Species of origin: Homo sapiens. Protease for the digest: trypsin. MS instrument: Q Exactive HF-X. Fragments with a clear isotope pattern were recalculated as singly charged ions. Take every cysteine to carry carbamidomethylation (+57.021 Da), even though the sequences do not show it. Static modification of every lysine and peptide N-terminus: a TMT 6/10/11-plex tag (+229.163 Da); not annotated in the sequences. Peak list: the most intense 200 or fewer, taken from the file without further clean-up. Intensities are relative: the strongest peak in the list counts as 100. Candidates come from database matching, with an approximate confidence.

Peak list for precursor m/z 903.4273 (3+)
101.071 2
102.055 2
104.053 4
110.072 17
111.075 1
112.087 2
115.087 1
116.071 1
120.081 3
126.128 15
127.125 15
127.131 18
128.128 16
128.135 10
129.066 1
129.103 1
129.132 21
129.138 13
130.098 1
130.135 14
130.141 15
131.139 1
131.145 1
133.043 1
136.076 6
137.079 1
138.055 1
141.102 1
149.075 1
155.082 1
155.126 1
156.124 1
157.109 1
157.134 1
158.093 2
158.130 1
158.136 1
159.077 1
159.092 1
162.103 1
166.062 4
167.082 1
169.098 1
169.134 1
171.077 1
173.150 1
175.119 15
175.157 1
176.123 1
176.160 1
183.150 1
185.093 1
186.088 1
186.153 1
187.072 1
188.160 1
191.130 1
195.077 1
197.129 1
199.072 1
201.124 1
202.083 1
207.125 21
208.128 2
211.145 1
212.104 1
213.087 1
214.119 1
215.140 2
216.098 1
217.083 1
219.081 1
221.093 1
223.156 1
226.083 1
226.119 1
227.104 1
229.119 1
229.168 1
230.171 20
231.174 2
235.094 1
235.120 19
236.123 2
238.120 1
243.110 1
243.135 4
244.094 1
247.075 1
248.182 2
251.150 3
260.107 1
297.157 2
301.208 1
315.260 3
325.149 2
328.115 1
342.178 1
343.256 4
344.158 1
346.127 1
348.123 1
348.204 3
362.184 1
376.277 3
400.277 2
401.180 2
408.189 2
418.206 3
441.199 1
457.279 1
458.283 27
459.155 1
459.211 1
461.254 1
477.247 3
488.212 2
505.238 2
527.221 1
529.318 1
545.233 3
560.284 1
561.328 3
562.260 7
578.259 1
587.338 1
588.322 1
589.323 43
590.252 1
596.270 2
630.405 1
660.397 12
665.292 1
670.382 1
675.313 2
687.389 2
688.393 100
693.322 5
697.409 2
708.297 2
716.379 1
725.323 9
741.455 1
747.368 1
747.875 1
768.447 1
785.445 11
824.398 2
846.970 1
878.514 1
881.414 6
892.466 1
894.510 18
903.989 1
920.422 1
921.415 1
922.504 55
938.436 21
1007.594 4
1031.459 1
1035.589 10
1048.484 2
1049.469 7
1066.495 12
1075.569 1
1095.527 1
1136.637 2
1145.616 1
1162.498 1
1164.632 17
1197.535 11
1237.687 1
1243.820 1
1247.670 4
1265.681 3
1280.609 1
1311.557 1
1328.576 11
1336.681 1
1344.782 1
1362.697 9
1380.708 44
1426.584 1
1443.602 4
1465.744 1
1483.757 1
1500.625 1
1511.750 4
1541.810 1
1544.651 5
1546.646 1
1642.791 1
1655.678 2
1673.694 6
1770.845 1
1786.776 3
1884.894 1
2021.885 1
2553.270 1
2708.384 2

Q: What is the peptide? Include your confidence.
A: LDMVPHLETDMMQGGVYGSGGER, 99%

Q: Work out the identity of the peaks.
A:
101.07  Imm-Q
102.06  Imm-E
104.05  Imm-M
110.07  Imm-H
111.08  Imm-H M+1
112.09  Imm-R-NH3
126.13  reporter ion
127.13  reporter ion
127.13  reporter ion
128.13  reporter ion
128.14  reporter ion
129.13  reporter ion
129.14  reporter ion
130.14  reporter ion
130.14  reporter ion
131.14  reporter ion
131.15  reporter ion
136.08  Imm-Y
137.08  Imm-Y M+1
157.11  y1-H2O
158.09  y1-NH3
159.08  GE-CO internal
169.13  VP-CO internal
175.12  y1
176.12  y1 M+1
186.09  QG internal
187.07  GE internal
197.13  VP internal
199.07  TD-H2O internal
202.08  GSG internal
207.13  PH-CO internal
208.13  PH-CO internal M+1
214.12  GGV internal
215.14  LE-CO internal
217.08  TD internal
219.08  DM-CO internal
221.09  YG internal
223.16  HL-CO internal
226.08  GGE-H2O internal
230.17  whole tag
231.17  whole tag M+1
235.12  PH internal
236.12  PH internal M+1
243.11  QGG internal
243.14  LE internal
244.09  GGE internal
247.08  DM internal
251.15  HL internal
260.11  MQ internal
315.26  a1
328.12  ETD-H2O internal
342.18  QGGV internal
343.26  b1
344.16  y3-NH3
346.13  ETD internal
348.12  TDM internal
348.20  PHL internal
401.18  y4-NH3
418.21  y4
458.28  b2
459.21  LETD internal
477.25  PHLE internal
488.21  y5-NH3
505.24  y5
545.23  y6-NH3
561.33  a3
562.26  y6
589.32  b3
660.40  a4
670.38  b4-H2O
688.39  b4
693.32  PHLETD internal
708.30  y7-NH3
725.32  y7
747.37  b11-H2O^2+
747.88  b11-H2O^2+ M+1
785.45  b5
824.40  y8
881.41  y9
894.51  a6
920.42  y10-H2O
921.42  y10-NH3
922.50  b6
938.44  y10
1007.59  a7
1035.59  b7
1048.48  y11-H2O
1049.47  y11-NH3
1066.50  y11
1136.64  a8
1164.63  b8
1197.54  y12
1237.69  a9
1247.67  b9-H2O
1265.68  b9
1311.56  y13-NH3
1328.58  y13
1362.70  b10-H2O
1380.71  b10
1426.58  y14-NH3
1443.60  y14
1483.76  a11
1511.75  b11
1544.65  y15
1642.79  b12
1655.68  y16-H2O
1673.69  y16
1770.85  b13
1786.78  y17
1884.89  b15